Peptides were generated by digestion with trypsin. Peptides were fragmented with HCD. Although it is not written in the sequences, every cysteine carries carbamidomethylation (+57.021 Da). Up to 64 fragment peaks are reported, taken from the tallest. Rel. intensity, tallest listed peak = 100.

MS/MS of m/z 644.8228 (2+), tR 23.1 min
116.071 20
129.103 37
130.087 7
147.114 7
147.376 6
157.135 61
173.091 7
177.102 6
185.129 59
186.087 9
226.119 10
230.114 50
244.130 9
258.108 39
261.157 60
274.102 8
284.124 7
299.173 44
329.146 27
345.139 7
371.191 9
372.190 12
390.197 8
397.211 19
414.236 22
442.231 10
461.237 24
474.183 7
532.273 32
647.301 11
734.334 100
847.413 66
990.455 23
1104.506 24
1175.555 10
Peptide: unknown
Precursor neutral mass: 1287.631 Da